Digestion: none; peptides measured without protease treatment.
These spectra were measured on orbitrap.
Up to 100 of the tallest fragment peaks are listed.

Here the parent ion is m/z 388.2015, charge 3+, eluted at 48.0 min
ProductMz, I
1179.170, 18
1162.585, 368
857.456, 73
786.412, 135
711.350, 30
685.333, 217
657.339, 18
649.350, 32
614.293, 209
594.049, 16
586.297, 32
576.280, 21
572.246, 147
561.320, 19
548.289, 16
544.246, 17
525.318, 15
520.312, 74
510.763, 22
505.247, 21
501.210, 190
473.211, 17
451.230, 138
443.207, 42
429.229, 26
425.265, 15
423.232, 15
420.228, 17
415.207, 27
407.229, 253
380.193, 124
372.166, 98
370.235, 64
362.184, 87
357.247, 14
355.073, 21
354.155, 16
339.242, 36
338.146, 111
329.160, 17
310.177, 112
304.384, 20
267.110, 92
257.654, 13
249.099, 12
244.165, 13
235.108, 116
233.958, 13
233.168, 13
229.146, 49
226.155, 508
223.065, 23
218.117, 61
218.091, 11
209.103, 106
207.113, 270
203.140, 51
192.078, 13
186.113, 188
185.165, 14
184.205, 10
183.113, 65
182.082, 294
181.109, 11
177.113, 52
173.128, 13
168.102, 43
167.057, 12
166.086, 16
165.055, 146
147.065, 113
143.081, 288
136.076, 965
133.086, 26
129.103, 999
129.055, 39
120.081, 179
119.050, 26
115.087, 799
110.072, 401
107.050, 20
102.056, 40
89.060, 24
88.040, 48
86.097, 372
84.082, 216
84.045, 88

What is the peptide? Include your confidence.
AAYAHELPKY
Probability correct: 99%
Competing matches: none close

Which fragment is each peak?
imm. E-H2O at 84.045, imm. K-NH3 at 84.082, imm. L/I at 86.097, imm. E at 102.056, imm. H at 110.072, a2 at 115.087, imm. Y at 136.076, b2 at 143.081, y1 at 182.082, y2 at 310.177, AHE internal at 338.146, LPK internal at 339.242, HEL-H2O internal at 362.184, YAH internal at 372.166, HEL internal at 380.193, y3 at 407.229, y7-H2O^2 at 420.228, y7^2 at 429.229, AYAH internal at 443.207, AHEL internal at 451.230, YAHE internal at 501.210, y8^2 at 510.763, y4 at 520.312, y5 at 649.350, y6 at 786.412, y7 at 857.456, parent at 1162.585

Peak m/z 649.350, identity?
The signal at m/z 649.350 is annotated y5: the last 5 residues (ELPKY), charge 1+.

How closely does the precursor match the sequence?
The calculated m/z is 388.2012, so the error is +0.7 ppm.